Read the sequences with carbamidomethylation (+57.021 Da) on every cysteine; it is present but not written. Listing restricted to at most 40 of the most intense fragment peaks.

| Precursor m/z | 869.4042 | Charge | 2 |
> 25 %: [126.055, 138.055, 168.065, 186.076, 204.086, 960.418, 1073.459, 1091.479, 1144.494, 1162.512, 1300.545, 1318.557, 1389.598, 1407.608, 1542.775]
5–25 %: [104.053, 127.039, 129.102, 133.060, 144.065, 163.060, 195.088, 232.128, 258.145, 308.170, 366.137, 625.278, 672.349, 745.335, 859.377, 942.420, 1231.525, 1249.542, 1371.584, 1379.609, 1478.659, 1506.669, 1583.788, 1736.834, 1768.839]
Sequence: RGSGACGVNTMASSAVVN
Confidence: 99%
Chemical formula: C67H116N24O26S2
Monoisotopic mass: 1736.7934 Da
Precursor error: +0.3 ppm
Share of listed intensity explained: 51%
Cleavages seen: 9 of 17
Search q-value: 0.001
From protein: Cathepsin F (Ctsf, Q9R013)
Precursor neutral mass: 1736.794 Da
Matched peaks:
m/z 133.06: y1
m/z 232.13: y2
m/z 745.34: b8
m/z 859.38: b9
m/z 960.42: b10
m/z 1091.48: b11
m/z 1162.51: b12
m/z 1249.54: b13
m/z 625.28: b13^2+
m/z 1407.61: b15
m/z 1506.67: b16
m/z 942.42: b10-18
m/z 1073.46: b11-18
m/z 1144.49: b12-18
m/z 1231.53: b13-18
m/z 1318.56: b14-18
m/z 1389.60: b15-18
m/z 1379.61: a15
m/z 258.15: SAV internal
m/z 104.05: immonium M

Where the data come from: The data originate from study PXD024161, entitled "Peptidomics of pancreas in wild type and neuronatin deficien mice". The biological source of the sample is Mus musculus. The sample: material: pancreas; extract: peptides, guanidine HCl extraction and solid phase extraction, reduced and alkylated. Note that the peptides were measured with no protease digestion. Tandem mass spectra were obtained on Q Exactive.